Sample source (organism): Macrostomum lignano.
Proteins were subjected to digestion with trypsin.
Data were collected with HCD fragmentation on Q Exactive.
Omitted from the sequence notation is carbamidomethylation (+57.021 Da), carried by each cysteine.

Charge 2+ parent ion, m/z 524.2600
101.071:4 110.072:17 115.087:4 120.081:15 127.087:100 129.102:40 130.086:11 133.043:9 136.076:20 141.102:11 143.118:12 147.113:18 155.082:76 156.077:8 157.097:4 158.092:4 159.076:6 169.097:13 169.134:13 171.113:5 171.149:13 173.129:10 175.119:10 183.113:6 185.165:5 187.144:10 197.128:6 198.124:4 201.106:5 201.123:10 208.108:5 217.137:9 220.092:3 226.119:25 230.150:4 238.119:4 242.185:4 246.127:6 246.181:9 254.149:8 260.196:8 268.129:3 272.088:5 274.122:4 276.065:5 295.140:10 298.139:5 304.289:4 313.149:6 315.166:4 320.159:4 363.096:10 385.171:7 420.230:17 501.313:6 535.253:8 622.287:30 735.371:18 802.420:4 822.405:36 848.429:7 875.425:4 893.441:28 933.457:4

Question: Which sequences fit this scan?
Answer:
1. GPASLSDCLK (prob. 99%)

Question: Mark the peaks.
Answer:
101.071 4 n/a
110.072 17 n/a
115.087 4 n/a
120.081 15 n/a
127.087 100 a2
129.102 40 y1-H2O
130.086 11 y1-NH3
133.043 9 imm(C(cam))
136.076 20 n/a
141.102 11 PA-CO internal
143.118 12 n/a
147.113 18 y1
155.082 76 b2
156.077 8 n/a
157.097 4 n/a
158.092 4 n/a
159.076 6 AS internal
169.097 13 PA internal
169.134 13 n/a
171.113 5 n/a
171.149 13 n/a
173.129 10 SL-CO internal
175.119 10 n/a
183.113 6 SL-H2O internal
185.165 5 n/a
187.144 10 n/a
197.128 6 n/a
198.124 4 a3
201.106 5 n/a
201.123 10 SL internal
208.108 5 b3-H2O
217.137 9 n/a
220.092 3 n/a
226.119 25 b3
230.150 4 n/a
238.119 4 n/a
242.185 4 y2-H2O
246.127 6 CL-CO internal
246.181 9 n/a
254.149 8 n/a
260.196 8 y2
268.129 3 n/a
272.088 5 n/a
274.122 4 CL internal
276.065 5 DC internal
295.140 10 b4-H2O
298.139 5 n/a
304.289 4 n/a
313.149 6 b4
315.166 4 n/a
320.159 4 n/a
363.096 10 SDC internal
385.171 7 n/a
420.230 17 y3
501.313 6 n/a
535.253 8 y4
622.287 30 y5
735.371 18 y6
802.420 4 n/a
822.405 36 y7
848.429 7 n/a
875.425 4 y8-H2O
893.441 28 y8
933.457 4 n/a

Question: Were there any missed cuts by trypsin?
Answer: None present.

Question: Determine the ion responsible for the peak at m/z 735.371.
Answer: The m/z 735.371 peak is y6, meaning the last 6 residues (LSDCLK), charge 1+.

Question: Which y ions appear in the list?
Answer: y1, y2, y3, y4, y5, y6, y7 and y8.